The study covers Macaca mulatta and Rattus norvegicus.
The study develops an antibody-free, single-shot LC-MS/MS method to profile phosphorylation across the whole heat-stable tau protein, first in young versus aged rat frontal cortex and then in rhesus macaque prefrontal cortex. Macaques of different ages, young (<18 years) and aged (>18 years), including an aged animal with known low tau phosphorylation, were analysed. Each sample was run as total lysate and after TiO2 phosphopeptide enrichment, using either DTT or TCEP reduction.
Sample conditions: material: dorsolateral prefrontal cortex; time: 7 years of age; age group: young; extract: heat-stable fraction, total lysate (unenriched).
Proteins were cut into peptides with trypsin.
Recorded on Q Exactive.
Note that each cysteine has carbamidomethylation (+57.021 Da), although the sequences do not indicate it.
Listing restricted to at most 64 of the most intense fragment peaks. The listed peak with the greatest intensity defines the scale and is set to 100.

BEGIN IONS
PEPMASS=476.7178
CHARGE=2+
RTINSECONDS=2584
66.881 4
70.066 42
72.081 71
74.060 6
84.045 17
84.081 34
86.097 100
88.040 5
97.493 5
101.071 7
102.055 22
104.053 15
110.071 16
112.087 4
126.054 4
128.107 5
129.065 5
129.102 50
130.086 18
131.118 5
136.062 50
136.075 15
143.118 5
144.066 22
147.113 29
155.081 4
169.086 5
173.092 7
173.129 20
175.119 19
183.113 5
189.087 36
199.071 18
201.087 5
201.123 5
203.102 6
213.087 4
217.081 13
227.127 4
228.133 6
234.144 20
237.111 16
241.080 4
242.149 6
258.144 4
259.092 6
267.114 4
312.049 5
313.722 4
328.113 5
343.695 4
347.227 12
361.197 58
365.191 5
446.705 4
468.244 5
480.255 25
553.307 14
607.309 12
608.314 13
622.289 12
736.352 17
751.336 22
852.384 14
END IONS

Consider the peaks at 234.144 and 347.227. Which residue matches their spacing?
For a gap of 113.083, the match is leucine or isoleucine (L/I), with residue mass 113.084.

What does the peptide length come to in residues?
Peptide length = 8 residues.

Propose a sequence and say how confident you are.
1) DTEEMLSK	almost certain

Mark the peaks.
- 147.113: y1
- 234.144: y2
- 347.227: y3
- 607.309: y5
- 736.352: y6
- 217.081: b2
- 129.102: y1-H2O
- 130.086: y1-NH3
- 199.071: b2-H2O
- 328.113: b3-H2O
- 88.040: a1
- 189.087: a2
- 74.060: imm(T)
- 84.045: imm(E-H2O)
- 84.081: imm(K-NH3)
- 86.097: imm(L/I)
- 102.055: imm(E)
- 104.053: imm(M)

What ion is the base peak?
The identity of the m/z 86.097 peak is imm(L/I): the immonium ion of leucine or isoleucine.

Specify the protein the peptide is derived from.
Charged multivesicular body protein 4B (A0A1D5QK65, Macaca mulatta), residues 40 to 47; it is shared, with other genes numbering 4.